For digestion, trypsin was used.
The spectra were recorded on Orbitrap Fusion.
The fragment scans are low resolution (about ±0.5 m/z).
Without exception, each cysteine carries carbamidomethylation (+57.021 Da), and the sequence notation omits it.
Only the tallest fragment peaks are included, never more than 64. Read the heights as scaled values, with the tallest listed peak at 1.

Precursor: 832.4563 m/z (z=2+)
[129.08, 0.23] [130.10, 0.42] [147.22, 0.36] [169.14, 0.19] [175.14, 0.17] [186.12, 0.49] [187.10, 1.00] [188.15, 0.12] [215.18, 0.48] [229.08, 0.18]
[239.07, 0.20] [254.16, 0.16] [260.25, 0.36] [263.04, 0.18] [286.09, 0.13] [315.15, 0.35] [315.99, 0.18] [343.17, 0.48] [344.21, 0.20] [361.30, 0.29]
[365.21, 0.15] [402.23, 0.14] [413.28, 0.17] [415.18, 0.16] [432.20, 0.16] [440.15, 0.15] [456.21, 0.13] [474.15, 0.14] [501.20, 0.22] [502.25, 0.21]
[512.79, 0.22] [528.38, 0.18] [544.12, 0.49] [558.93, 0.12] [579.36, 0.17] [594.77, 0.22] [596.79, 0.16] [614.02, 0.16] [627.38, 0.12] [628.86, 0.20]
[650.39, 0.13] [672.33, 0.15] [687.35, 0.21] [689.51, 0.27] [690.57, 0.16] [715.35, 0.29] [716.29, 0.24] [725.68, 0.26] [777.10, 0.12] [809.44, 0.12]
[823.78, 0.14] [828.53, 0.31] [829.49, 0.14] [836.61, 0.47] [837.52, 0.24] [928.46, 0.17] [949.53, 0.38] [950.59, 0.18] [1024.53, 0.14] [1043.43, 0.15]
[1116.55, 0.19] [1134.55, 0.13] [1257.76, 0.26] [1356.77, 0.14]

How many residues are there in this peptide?
The peptide has 15 residues.

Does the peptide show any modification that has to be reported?
Negative.

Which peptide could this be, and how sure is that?
TLFDTHIFGTVATIK - 0.99

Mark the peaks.
129.08 y1-H2O, 130.10 y1-NH3, 147.22 y1, 187.10 a2, 215.18 b2, 260.25 y2, 361.30 y3, 432.20 y4, 544.12 y10²⁺, 687.35 a6, 689.51 y7, 690.57 y7 M+1, 715.35 b6, 725.68 y13²⁺, 823.78 parent-H2O²⁺, 828.53 b7, 829.49 b7 M+1, 836.61 y8, 837.52 y8 M+1, 949.53 y9, 950.59 y9 M+1

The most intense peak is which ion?
The peak at m/z 187.10 belongs to a2, i.e. the first 2 residues (TL), charge 1+, minus CO.

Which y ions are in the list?
y1, y2, y3, y4, y7, y8, y9, y10 and y13.